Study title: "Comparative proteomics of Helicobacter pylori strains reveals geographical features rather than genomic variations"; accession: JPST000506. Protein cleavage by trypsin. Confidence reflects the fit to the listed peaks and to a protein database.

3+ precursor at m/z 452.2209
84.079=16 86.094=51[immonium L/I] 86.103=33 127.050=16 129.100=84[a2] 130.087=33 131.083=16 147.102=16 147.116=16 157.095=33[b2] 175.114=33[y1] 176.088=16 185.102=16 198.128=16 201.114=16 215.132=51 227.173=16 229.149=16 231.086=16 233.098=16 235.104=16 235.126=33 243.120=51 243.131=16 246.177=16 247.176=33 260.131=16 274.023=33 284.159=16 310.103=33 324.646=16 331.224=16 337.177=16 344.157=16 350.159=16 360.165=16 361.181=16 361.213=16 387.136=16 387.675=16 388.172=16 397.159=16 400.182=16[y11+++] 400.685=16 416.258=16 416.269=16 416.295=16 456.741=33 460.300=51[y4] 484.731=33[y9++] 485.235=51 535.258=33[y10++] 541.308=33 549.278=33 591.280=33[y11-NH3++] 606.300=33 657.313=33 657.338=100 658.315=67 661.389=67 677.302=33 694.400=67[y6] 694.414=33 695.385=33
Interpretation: GVETGGC(cam)PHTAIR - 99%
PTMs: carbamidomethylation on C7
Precursor mass error: -3.7 ppm
Explained intensity: 24%
Bond coverage: 6 of 12
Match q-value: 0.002
Organism: Helicobacter pylori
Measured neutral mass: 1353.641 Da
Peptide ends: one end was not made by the enzyme
Order not shown by the fragments: G1-V2, G5-C7, P8-H9, T10-I12